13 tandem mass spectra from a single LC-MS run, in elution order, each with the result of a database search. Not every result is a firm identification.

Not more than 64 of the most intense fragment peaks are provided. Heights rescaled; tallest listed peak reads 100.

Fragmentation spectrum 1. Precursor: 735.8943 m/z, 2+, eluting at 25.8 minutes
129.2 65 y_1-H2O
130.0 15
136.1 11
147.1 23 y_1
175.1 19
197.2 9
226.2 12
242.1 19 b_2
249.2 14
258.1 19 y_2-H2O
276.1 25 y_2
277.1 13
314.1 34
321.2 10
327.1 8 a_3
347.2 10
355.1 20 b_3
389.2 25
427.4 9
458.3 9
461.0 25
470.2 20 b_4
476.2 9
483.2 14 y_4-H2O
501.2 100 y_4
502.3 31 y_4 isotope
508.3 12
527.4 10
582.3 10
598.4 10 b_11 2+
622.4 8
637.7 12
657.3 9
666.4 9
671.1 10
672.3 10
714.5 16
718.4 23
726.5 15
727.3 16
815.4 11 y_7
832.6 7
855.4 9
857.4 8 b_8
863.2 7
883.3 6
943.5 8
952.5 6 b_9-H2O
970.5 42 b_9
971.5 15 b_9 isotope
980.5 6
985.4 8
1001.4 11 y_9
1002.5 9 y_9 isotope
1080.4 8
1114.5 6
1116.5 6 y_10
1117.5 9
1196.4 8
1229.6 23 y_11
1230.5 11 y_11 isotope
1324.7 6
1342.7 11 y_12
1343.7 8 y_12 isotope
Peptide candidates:
1. KLLDDASNIPQEK (99%)
Calculated mass: 1469.7726 Da; Precursor mass error: +1.0 ppm; Measured neutral mass: 1469.774 Da; Stretches of unproven order: D5-A6, S7-N8, P10-Q11

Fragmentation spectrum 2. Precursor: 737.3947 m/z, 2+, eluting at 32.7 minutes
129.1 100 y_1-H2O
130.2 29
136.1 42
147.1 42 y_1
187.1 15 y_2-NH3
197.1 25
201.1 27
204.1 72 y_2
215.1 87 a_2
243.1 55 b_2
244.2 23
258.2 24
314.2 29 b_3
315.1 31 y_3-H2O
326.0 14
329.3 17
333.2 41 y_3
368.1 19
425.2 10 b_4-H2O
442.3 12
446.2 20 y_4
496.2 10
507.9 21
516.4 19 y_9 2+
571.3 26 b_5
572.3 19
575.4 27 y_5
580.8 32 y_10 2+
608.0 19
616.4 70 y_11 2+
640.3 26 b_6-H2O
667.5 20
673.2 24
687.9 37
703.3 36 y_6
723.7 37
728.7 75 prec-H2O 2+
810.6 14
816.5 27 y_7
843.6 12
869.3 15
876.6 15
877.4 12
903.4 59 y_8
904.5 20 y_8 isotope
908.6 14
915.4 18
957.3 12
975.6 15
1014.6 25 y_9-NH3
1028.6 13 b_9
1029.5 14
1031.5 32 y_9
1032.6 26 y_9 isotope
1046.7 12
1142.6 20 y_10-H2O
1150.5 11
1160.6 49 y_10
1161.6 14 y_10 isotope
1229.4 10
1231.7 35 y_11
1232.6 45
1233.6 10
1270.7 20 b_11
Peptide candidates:
1. ELAEQSIKEIEGK (99%)
Calculated mass: 1472.7722 Da; Precursor mass error: +1.8 ppm; Measured neutral mass: 1472.775 Da; Stretches of unproven order: E1-L2

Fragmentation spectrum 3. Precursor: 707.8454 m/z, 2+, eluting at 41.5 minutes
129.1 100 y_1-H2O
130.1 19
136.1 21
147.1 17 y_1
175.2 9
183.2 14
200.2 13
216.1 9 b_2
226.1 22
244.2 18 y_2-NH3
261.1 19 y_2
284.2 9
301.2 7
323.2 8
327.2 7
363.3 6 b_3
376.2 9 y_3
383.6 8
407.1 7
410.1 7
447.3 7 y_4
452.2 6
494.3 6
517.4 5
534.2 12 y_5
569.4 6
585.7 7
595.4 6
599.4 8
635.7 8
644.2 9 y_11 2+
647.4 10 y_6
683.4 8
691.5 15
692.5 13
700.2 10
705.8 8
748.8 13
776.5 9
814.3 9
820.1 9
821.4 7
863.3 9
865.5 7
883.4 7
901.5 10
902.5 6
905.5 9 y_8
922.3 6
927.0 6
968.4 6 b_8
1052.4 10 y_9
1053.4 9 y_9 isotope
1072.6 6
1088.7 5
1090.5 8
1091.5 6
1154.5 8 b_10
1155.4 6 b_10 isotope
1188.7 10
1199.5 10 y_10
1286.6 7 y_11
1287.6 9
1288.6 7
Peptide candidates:
1. KSFFEELSADNK (99%)
Calculated mass: 1413.6776 Da; Precursor mass error: -1.0 ppm; Measured neutral mass: 1413.676 Da; Stretches of unproven order: none

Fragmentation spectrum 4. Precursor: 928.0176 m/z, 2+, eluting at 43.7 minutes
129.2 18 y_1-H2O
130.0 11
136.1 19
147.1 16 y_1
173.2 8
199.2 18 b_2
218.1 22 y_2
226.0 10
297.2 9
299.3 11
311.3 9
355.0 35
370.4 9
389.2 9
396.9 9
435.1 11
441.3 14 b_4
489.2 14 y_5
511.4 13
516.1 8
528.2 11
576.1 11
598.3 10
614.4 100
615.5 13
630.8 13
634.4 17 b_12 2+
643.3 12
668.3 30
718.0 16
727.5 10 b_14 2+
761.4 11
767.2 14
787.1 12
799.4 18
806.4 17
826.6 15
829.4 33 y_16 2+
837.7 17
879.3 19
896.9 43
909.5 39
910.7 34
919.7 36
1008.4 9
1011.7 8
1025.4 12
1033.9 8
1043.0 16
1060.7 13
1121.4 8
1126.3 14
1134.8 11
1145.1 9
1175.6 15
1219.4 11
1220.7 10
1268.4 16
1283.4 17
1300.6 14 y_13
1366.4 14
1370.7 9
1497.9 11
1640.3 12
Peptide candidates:
1. VVLENEEVRAGAVSALAK (99%)
Calculated mass: 1854.0211 Da; Precursor mass error: -0.2 ppm; Measured neutral mass: 1854.021 Da; Stretches of unproven order: L3-E4, E6-A12, A15-L16

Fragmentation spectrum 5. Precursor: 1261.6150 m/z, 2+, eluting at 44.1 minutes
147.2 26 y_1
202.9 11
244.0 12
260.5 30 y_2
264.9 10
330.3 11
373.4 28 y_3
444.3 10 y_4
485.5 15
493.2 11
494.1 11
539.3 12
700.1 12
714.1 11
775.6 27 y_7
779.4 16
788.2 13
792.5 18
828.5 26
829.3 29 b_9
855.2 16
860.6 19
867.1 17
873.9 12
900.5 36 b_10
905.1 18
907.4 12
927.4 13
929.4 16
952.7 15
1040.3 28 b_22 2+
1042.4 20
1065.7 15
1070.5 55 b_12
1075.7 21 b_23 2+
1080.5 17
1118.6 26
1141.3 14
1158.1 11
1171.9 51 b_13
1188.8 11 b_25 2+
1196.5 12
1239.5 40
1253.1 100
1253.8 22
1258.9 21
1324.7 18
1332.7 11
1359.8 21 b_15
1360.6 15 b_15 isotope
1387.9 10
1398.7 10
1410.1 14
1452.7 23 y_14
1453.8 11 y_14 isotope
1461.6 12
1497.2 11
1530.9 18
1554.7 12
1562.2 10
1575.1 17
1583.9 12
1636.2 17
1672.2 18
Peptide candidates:
1. RATAASAAEAGITSTTGDDSDEALLK (90%)
Calculated mass: 2521.2144 Da; Precursor mass error: +0.4 ppm; Measured neutral mass: 2521.215 Da; Stretches of unproven order: R1-E9, G11-I12, S14-T15, T16-D19, S20-E22

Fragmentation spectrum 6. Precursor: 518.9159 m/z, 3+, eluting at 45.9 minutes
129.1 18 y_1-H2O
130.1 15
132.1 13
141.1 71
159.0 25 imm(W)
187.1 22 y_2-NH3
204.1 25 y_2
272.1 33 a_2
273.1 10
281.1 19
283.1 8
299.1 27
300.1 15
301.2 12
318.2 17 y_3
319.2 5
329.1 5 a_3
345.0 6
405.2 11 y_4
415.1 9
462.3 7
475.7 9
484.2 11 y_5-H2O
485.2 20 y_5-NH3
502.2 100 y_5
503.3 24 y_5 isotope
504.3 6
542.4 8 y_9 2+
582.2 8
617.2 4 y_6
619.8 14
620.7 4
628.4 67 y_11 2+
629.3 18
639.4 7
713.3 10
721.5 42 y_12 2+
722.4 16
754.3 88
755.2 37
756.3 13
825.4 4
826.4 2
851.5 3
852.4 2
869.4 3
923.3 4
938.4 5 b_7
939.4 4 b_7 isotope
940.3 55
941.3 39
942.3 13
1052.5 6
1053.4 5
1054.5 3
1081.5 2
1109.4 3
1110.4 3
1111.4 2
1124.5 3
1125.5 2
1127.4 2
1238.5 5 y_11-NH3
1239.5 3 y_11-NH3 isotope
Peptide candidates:
1. LWGDRYFDPSNGK (99%)
Calculated mass: 1553.7263 Da; Precursor mass error: -0.3 ppm; Measured neutral mass: 1553.726 Da; Stretches of unproven order: G3-D4, R5-F7, G12-K13

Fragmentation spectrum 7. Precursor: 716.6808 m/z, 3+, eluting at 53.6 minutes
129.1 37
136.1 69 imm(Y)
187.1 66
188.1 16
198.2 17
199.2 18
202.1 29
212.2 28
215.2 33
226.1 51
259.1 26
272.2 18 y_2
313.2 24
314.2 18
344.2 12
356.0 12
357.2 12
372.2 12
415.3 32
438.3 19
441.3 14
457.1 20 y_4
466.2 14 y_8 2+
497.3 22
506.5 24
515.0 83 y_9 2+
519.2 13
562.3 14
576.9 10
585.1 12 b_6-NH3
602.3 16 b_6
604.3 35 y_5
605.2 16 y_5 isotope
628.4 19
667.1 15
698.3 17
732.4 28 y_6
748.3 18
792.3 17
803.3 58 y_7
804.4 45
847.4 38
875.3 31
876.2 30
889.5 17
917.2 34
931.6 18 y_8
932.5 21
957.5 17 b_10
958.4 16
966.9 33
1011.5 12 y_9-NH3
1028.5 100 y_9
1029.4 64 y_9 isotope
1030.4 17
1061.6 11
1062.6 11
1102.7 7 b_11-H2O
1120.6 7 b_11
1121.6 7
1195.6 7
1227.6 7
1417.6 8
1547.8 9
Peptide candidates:
1. AAFPNTPNSGYPQAQFNAPR (90%)
Calculated mass: 2147.0185 Da; Precursor mass error: +1.0 ppm; Measured neutral mass: 2147.021 Da; Stretches of unproven order: A1-T6, P7-G10, N17-A18, P19-R20

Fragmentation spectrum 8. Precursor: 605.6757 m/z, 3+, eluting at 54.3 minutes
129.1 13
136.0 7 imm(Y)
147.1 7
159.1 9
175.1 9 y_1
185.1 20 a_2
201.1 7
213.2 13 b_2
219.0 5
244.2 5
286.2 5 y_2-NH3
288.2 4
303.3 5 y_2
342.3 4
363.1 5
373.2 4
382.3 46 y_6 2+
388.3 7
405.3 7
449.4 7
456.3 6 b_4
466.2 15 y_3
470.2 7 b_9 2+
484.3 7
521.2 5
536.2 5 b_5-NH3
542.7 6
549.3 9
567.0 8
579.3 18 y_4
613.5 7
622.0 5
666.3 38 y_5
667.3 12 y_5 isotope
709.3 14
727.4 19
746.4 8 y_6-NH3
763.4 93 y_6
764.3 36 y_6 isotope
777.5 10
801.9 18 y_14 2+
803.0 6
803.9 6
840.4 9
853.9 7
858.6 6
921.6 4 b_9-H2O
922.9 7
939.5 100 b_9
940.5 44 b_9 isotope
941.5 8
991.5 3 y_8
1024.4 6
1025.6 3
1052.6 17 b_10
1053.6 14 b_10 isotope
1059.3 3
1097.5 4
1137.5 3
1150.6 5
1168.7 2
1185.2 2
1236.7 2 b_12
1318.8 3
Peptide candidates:
1. VLSRPLASDLPSLYQR (99%)
Calculated mass: 1814.0050 Da; Precursor mass error: +0.1 ppm; Measured neutral mass: 1814.005 Da; Stretches of unproven order: V1-L2, S3-R4, P5-S8

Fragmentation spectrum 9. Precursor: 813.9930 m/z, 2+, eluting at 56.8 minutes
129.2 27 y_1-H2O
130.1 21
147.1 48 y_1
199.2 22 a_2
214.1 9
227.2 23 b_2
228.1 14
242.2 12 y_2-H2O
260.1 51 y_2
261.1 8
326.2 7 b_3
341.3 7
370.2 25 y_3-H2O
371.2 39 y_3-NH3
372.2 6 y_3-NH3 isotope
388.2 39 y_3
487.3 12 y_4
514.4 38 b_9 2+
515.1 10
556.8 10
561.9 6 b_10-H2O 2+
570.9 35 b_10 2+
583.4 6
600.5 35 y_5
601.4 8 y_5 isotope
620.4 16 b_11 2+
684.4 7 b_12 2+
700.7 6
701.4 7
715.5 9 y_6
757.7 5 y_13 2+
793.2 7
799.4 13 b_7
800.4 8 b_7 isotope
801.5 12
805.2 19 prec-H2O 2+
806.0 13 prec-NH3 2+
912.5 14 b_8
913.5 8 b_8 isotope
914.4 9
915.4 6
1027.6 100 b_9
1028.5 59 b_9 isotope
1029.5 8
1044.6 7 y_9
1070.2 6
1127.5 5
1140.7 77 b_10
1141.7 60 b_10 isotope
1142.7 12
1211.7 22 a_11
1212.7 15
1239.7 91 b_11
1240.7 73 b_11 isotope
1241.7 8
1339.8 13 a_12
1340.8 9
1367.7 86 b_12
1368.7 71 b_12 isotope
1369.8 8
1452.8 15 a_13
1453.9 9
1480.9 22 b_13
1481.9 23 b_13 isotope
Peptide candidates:
1. IIVTRSEIDLVQIK (99%)
Calculated mass: 1625.9716 Da; Precursor mass error: -0.1 ppm; Measured neutral mass: 1625.971 Da; Stretches of unproven order: T4-R5, S6-E7

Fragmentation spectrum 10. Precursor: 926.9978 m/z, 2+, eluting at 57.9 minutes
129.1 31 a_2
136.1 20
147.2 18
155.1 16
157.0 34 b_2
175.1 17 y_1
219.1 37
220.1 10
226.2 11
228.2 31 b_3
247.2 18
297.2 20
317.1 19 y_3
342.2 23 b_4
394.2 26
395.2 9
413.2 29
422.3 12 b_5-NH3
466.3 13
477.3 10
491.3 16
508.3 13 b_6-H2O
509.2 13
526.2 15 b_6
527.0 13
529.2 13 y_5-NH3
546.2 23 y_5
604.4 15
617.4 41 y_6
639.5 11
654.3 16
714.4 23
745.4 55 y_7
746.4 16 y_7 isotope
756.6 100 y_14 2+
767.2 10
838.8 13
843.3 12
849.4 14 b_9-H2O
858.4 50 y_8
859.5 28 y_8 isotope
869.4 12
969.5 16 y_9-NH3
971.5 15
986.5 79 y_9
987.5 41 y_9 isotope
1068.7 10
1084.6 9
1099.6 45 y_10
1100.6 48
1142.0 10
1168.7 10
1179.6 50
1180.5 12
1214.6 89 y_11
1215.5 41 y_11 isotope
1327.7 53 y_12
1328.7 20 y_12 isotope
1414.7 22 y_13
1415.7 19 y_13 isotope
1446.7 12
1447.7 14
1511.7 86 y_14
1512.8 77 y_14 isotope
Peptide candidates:
1. GVANPSLDIQLQATQAAR (99%)
Calculated mass: 1851.9803 Da; Precursor mass error: +0.4 ppm; Measured neutral mass: 1851.981 Da; Stretches of unproven order: G1-V2, T14-Q15

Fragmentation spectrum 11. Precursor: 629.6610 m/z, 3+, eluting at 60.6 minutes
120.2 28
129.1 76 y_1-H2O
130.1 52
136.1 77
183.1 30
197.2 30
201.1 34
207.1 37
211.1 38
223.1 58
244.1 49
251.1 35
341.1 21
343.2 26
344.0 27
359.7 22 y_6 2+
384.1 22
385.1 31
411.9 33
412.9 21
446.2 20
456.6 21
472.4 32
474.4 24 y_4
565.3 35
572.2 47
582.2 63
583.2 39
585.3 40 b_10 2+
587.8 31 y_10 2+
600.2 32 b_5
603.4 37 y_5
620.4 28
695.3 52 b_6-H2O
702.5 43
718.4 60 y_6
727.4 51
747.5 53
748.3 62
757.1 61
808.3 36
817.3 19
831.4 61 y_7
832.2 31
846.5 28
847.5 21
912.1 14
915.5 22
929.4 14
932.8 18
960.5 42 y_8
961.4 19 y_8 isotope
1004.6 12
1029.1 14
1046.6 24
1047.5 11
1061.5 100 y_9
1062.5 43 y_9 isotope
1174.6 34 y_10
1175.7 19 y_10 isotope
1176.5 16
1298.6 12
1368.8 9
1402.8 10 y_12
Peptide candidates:
1. QEVQDILTELDEQKAK (98%)
Calculated mass: 1885.9633 Da; Precursor mass error: -1.1 ppm; Measured neutral mass: 1885.961 Da; Stretches of unproven order: Q1-Q4, Q13-K16

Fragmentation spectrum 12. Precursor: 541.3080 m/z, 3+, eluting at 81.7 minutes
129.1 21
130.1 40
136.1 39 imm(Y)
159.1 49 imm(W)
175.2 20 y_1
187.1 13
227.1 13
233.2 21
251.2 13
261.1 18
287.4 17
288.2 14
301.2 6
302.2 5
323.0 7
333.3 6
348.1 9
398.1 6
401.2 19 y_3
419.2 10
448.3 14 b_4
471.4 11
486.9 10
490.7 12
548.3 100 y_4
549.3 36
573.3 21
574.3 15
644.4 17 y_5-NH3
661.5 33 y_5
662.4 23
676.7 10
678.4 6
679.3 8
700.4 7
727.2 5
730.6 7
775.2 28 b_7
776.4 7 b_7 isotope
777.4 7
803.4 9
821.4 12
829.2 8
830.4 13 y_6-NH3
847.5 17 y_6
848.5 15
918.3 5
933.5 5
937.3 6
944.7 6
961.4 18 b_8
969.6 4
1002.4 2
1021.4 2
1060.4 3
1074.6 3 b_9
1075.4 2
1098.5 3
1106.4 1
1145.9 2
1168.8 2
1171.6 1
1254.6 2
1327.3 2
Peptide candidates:
1. KVGYTPEWIFLLR (99%)
Calculated mass: 1620.9028 Da; Precursor mass error: -0.4 ppm; Measured neutral mass: 1620.902 Da; Stretches of unproven order: K1-Y4, T5-E7

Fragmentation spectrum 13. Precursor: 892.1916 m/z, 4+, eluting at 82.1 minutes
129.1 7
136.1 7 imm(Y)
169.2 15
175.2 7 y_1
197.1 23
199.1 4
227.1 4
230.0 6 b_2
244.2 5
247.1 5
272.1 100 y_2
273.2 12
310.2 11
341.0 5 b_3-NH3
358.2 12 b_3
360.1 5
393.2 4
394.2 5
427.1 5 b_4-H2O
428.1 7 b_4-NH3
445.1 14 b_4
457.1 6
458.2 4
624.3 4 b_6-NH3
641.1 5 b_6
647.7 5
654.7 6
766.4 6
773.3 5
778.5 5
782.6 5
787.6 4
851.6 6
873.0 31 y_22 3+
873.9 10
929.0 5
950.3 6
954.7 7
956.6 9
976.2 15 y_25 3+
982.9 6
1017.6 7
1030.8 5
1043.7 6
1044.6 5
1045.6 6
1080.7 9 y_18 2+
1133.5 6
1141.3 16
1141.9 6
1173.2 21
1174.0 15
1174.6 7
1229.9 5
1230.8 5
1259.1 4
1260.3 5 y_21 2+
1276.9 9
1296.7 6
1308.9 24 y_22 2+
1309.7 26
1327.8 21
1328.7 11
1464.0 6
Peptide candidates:
1. DNQSPVPVIPPM[+15.9949]DPVDRQIEFMPTKAPYDPR (70%)
2. DNQSPVPVIPPMDPVDRQIEFM[+15.9949]PTKAPYDPR (25%)
Measured neutral mass: 3564.737 Da

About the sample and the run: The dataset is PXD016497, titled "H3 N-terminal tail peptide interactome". Taxon: Xenopus laevis. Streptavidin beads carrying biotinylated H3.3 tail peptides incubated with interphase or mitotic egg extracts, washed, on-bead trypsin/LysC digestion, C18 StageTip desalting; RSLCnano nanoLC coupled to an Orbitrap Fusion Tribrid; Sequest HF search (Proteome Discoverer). The sample: material: egg extract; extract: biotinylated H3.3 N-terminal tail peptide pull-down, streptavidin beads. Proteolysis was carried out with trypsin. Fragmented using HCD. Expect fragment mass errors of up to 0.5 m/z.